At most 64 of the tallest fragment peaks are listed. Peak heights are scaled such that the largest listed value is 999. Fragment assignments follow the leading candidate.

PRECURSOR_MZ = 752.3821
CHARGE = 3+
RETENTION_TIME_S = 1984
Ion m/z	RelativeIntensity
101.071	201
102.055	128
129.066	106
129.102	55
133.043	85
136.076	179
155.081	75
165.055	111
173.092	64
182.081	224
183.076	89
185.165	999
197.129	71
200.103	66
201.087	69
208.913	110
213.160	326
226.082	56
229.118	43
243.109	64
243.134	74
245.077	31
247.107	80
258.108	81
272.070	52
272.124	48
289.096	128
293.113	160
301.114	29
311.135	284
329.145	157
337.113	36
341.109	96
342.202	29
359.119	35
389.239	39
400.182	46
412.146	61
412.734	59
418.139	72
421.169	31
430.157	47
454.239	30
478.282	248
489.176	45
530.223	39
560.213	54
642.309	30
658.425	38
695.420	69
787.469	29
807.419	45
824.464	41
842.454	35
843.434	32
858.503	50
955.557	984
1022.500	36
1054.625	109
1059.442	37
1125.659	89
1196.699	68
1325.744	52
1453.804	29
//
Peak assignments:
389.24,y3
658.43,y5
787.47,y6
858.50,y7
955.56,y8
478.28,y8^2+
1054.63,y9
1125.66,y10
1196.70,y11
1325.74,y12
1453.80,y14
807.42,y15^2+
213.16,b2
342.20,b3
642.31,b6
1059.44,b10
243.13,y2-H2O
185.17,a2
101.07,internal-GA-CO
129.07,internal-GA
173.09,internal-AE-CO
183.08,internal-AE-H2O
197.13,internal-VP
201.09,internal-AE
229.12,internal-VE
245.08,internal-ED
258.11,internal-GAE
272.12,internal-AEA
289.10,internal-AC[+57.0215]G
301.11,internal-DNA
329.15,internal-GAEA
341.11,internal-EDN-H2O
359.12,internal-EDN
418.14,internal-C[+57.0215]GAE
430.16,internal-EDNA
454.24,internal-PAER
695.42,internal-PAERIK
102.06,imm E
133.04,imm C(cam)
Proposed sequence: LVEDNAC[+57.0215]GAEAAVPAERIKEL
Assignment confidence: 99%
Error: -0.8 ppm
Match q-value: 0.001
Neutral mass: 2254.124 Da

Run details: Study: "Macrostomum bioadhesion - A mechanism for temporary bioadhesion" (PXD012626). Species: Macrostomum lignano. The peptides come from proteins digested with chymotrypsin. MS2 spectra: HCD, acquired on Q Exactive.